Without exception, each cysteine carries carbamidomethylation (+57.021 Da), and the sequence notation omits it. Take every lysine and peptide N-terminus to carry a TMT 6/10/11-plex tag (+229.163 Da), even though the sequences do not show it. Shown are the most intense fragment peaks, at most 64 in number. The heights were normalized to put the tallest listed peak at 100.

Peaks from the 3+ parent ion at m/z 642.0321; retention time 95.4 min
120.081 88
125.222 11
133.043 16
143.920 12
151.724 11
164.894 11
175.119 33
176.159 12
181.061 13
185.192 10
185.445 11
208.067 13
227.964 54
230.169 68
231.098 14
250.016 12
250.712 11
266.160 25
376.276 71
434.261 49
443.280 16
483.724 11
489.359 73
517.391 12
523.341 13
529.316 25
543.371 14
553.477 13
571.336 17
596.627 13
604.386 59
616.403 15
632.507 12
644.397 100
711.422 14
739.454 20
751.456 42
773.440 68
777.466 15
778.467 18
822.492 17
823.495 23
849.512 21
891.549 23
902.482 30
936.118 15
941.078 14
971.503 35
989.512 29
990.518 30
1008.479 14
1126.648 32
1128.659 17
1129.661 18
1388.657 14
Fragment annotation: [(376.28, "y1+"), (489.36, "y2+"), (604.39, "y3+"), (751.46, "y4+"), (822.49, "y5+"), (434.26, "b2+"), (644.40, "b4+"), (773.44, "b5+"), (902.48, "b6+"), (989.51, "b7+"), (971.50, "b7-H2O+"), (616.40, "a4+"), (120.08, "Imm-F"), (230.17, "tag ion"), (990.52, "b7+ 13C")]
Candidates:
* FGPIEESLAFDLK - 99%
Modifications: only the fixed ones
Calculated mass: 1923.0759 Da
Error: -0.7 ppm
Order not fixed by the main ion series: F1-G2, P3-I4

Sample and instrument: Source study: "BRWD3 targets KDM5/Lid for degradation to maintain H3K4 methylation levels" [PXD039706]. Sample organism: Drosophila melanogaster. Sample details: material: embryos; time: 18-24 h after egg laying; extract: anti-HA immunoprecipitation; mixed conditions: BRWD3-HA IP and Oregon-R control IP, 3 replicates each. Enzymatic digestion was performed using trypsin. Instrument = Orbitrap Fusion; fragmentation = HCD.